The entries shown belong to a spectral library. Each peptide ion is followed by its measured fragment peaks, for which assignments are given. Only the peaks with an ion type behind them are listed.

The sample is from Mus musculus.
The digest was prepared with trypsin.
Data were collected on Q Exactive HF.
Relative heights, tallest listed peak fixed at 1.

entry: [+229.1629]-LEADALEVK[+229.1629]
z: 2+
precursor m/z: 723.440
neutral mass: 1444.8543
#mz|abundance|annotation
230.171|1.00|whole tag
376.276|0.42|y1
658.362|0.40|b4
472.298|0.30|b2
788.509|0.20|y5
343.255|0.20|b1
315.260|0.20|a1
475.345|0.17|y2
543.335|0.10|b3
444.302|0.08|a2
903.536|0.08|y6
971.526|0.07|b7
316.114|0.06|int EAD
515.341|0.04|a3
1103.615|0.04|y8
586.378|0.04|y3-H2O
943.530|0.03|a7
1070.593|0.03|b8
974.576|0.03|y7
770.503|0.03|y5-H2O
201.088|0.03|int EA
429.200|0.02|int DALE
886.507|0.02|y6-NH3
1085.605|0.02|y8-H2O
$$$$
Probability: 0.90
Not ruled out: [+229.1629]-LEADAELVK[+229.1629] [0.10]

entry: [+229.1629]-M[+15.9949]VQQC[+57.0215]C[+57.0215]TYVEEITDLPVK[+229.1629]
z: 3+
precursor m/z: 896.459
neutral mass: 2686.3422
#mz|abundance|annotation
230.171|1.00|whole tag
376.277|0.97|y1
572.399|0.93|y3
136.076|0.66|Y immonium
604.335|0.22|b3
732.394|0.21|b4
685.483|0.21|y4
101.072|0.20|Q immonium
475.346|0.16|y2
901.559|0.12|y6
586.320|0.12|b3-H2O
133.044|0.12|C(cam) immonium
892.425|0.11|b5
1153.504|0.10|b7
1135.489|0.10|b7-H2O
476.276|0.09|b2
102.056|0.09|E immonium
540.335|0.08|b3-CH4SO
358.162|0.07|int VEE
828.425|0.07|b5-CH4SO
$$$$
Probability: 0.99

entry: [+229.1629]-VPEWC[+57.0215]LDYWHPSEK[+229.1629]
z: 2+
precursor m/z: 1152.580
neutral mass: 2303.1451
#mz|abundance|annotation
230.171|1.00|whole tag
689.405|0.73|y4
301.244|0.40|a1
329.239|0.34|b1
376.276|0.16|y1
1129.558|0.13|b7
110.072|0.12|H immonium
801.326|0.11|int PEWC[+57.0215]LD
592.352|0.11|y3
227.103|0.09|int PE
555.335|0.09|b3
505.319|0.08|y2
826.464|0.07|y5
413.183|0.07|int PEW
159.092|0.07|W immonium
808.453|0.06|y5-H2O
573.214|0.05|int PEWC[+57.0215]
389.149|0.05|int C[+57.0215]LD
1292.621|0.04|b8
235.119|0.04|int HP
901.447|0.04|b5
671.395|0.04|y4-H2O
574.341|0.04|y3-H2O
347.118|0.03|int WC[+57.0215]
527.340|0.03|a3
741.415|0.03|b4
575.229|0.03|int WC[+57.0215]LD
1175.607|0.03|y7
199.108|0.03|int PE-CO
1012.543|0.03|y6
713.420|0.03|a4
136.076|0.02|Y immonium
686.303|0.02|int PEWC[+57.0215]L
873.453|0.02|a5
487.210|0.02|int YWH
1264.628|0.02|a8
552.213|0.02|int C[+57.0215]LDY
324.146|0.02|int WH
426.292|0.01|b2
487.308|0.01|y2-H2O
$$$$
Probability: 0.99

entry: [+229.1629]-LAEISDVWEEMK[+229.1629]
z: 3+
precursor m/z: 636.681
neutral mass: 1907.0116
#mz|abundance|annotation
858.479|1.00|b6
159.092|0.81|W immonium
543.335|0.44|b3
376.277|0.36|y1
507.317|0.31|y2
230.171|0.28|whole tag
765.402|0.20|y4
957.546|0.16|b7
656.419|0.13|b4
343.254|0.12|b1
414.292|0.10|b2
515.341|0.07|a3
747.393|0.07|y4-H2O
618.350|0.06|y3-H2O
315.260|0.06|a1
743.452|0.06|b5
951.480|0.05|y5
929.552|0.05|a7
316.130|0.05|int WE
840.469|0.03|b6-H2O
102.056|0.03|E immonium
259.093|0.02|int EE
628.427|0.02|a4
386.297|0.02|a2
104.053|0.01|M immonium
939.544|0.01|b7-H2O
$$$$
Probability: 0.99